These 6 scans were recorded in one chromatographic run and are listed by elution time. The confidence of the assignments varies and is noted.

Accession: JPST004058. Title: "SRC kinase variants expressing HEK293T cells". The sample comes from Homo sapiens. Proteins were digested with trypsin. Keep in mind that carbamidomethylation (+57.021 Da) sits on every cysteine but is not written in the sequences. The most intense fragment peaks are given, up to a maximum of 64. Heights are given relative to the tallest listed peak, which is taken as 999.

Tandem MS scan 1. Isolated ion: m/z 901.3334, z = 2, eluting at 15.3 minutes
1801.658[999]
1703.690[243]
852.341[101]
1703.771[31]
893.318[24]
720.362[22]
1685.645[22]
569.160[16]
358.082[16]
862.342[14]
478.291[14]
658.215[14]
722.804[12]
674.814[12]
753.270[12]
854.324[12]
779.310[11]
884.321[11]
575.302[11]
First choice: Y(+79.97)NLDAS(+79.97)EEEDSNKK
Assignment confidence: tentative, 45%
Other contenders: Y(+79.97)NLDASEEEDS(+79.97)NKK [doubtful, 15%]
The peaks do not settle the modification site.
Ion assignments for the leading candidate: 358.082 (b2); 569.160 (b4-17); 720.362 (y6); 722.804 (y12^2+); 852.341 (precursor-98^2+); 1801.658 (precursor)

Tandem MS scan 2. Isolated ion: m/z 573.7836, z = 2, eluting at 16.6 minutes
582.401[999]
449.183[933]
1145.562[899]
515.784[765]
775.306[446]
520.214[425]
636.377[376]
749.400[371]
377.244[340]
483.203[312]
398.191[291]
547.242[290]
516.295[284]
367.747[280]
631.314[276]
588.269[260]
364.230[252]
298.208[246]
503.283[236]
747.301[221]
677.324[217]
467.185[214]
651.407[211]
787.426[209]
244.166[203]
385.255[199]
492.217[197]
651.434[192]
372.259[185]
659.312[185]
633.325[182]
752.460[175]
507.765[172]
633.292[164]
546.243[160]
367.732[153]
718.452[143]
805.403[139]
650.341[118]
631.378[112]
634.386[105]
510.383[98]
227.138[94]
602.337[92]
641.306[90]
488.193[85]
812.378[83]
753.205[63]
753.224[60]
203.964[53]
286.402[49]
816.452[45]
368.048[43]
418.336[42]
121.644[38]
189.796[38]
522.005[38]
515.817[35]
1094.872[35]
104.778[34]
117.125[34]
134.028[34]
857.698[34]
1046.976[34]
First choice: (-17.03)-QGQTS(+79.97)PIKPK
Assignment confidence: confident, 98%
Other contenders: none
Calculated monoisotopic mass: 1145.5482 Da
Order not shown by the fragments: Q1-T4, P6-I7, P9-K10
Ion assignments: 227.138 (y2-17); 244.166 (y2); 372.259 (y3); 492.217 (b9-17^2+); 582.401 (y5); 677.324 (b7-98); 749.400 (y6); 775.306 (b7)

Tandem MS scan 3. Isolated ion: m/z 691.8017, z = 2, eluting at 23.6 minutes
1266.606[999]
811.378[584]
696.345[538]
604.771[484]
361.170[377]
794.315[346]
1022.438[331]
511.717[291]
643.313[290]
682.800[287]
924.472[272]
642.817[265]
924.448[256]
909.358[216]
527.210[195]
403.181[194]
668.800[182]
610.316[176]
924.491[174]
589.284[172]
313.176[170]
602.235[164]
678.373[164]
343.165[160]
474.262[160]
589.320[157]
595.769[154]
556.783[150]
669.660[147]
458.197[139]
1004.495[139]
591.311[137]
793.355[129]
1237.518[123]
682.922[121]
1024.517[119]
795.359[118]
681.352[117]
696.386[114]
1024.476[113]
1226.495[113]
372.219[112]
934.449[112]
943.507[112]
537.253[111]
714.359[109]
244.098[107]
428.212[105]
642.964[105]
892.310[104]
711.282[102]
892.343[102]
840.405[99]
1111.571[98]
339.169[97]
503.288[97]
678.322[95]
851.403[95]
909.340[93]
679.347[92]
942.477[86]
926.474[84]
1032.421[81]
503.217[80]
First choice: SSSVLDSS(+79.97)LDHR
Assignment confidence: leaning, 65%
Other contenders: SSSVLDS(+79.97)SLDHR [doubtful, 25%]
The peaks do not settle the modification site.
Ion assignments for the leading candidate: 343.165 (b4-18); 361.170 (b4); 474.262 (b5); 511.717 (y8^2+); 589.284 (b6); 595.769 (y10-18^2+); 604.771 (y10^2+); 642.817 (precursor-98^2+); 643.313 (precursor-98^2+ 13C); 682.800 (precursor-18^2+); 696.345 (y6-98); 794.315 (y6); 811.378 (y7-98); 892.310 (y7-17); 909.340 (y7); 924.448 (y8-98); 1022.438 (y8)

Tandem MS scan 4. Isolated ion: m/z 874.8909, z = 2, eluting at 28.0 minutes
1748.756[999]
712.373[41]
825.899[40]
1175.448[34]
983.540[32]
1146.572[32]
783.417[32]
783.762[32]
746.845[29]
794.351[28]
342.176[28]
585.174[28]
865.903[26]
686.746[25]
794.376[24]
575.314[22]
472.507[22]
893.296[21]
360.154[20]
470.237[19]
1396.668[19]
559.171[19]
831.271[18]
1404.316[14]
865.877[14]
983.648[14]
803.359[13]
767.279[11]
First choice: GSQSY(+79.97)YTVAHAISER
Assignment confidence: leaning, 70%
Other contenders: GS(+79.97)QSYYTVAHAISER [doubtful, 15%]
The peaks do not settle the modification site.
Ion assignments for the leading candidate: 360.154 (b4); 575.314 (y5); 585.174 (b5-18); 712.373 (y6); 783.417 (y7); 794.351 (y13-17^2+); 825.899 (precursor-98^2+); 865.877 (precursor-18^2+); 983.540 (y9); 1146.572 (y10)

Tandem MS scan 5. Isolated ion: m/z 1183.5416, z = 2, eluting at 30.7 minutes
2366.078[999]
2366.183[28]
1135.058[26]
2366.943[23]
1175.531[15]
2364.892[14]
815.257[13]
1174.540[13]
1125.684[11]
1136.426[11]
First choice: IKNENTEGS(+79.97)PQEDGVELEGLK
Assignment confidence: tentative, 50%
Other contenders: IKNENT(+79.97)EGSPQEDGVELEGLK [doubtful, 10%]
The peaks do not settle the modification site.
Ion assignments for the leading candidate: 1174.540 (precursor-18^2+); 2366.078 (precursor)

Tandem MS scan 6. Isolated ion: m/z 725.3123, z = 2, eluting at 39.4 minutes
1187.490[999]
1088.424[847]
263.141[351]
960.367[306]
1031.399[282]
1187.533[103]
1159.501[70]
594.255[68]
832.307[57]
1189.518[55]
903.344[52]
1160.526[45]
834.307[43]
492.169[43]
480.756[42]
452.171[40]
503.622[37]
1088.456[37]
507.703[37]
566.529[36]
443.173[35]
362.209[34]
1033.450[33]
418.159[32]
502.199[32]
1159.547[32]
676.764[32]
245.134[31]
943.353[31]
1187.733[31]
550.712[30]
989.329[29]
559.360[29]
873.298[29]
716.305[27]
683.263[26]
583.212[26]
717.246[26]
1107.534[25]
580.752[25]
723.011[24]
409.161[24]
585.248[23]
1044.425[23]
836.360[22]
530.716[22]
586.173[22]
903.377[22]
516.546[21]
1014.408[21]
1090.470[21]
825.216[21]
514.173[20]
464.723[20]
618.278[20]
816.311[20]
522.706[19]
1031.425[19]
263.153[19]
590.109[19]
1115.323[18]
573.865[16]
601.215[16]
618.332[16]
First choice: YVCVAENT(+79.97)AGSAK
Assignment confidence: tentative, 50%
Other contenders: YVCVAENTAGS(+79.97)AK [doubtful, 5%]
The peaks do not settle the modification site.
Ion assignments for the leading candidate: 245.134 (b2-18); 263.141 (b2); 362.209 (y4); 585.248 (y11-18^2+); 594.255 (y11^2+); 716.305 (precursor-18^2+); 1088.424 (b9); 1187.490 (y11)